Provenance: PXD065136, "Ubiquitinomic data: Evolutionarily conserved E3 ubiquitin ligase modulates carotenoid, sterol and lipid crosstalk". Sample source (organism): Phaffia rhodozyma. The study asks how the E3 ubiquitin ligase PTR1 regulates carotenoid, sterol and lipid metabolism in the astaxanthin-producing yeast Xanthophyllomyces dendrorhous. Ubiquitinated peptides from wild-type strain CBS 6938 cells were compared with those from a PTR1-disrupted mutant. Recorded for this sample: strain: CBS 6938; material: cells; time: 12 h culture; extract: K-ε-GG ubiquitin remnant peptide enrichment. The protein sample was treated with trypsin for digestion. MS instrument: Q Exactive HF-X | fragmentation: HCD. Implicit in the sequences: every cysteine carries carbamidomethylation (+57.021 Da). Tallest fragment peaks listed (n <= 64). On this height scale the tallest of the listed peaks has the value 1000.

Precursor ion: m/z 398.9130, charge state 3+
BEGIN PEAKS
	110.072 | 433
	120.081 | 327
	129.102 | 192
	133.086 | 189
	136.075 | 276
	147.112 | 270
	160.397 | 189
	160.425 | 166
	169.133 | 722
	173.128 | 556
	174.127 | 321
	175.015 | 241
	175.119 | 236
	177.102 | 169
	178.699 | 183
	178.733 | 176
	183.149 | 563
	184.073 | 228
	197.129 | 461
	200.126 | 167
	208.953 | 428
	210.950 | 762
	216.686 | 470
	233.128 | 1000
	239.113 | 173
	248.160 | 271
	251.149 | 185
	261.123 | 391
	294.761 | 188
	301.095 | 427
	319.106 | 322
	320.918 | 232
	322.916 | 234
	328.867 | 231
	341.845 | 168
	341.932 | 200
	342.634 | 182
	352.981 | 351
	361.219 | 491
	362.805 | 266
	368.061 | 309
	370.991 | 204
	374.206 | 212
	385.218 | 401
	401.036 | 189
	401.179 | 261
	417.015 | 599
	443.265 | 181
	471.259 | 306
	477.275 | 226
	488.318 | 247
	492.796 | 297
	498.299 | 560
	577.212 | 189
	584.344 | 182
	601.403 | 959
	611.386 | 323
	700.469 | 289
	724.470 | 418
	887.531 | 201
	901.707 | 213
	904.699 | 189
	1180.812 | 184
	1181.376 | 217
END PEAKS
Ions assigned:
y1 +K: 147.112
y2 +T: 248.160
y3 +H: 385.218
y4 +L: 498.299
y5 +I: 611.386
y6 +L: 724.470
y7 +Y: 887.531
y8^2 +P: 492.796
y8^3: 328.867
y9^3 +P: 361.219
b4: 471.259
b5 +L: 584.344
y1-H2O: 129.102
a2: 183.149
a4: 443.265
int. PYL: 374.206
immonium H: 110.072
immonium Y: 136.075
Proposed peptide: LPPYLILHTK
Match probability: 99%
Mods: none
Explained intensity: 28%
Bonds covered: 9 of 9
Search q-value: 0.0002
Taxon: Phaffia rhodozyma
Measured neutral mass: 1193.717 Da
Order taken from the database: none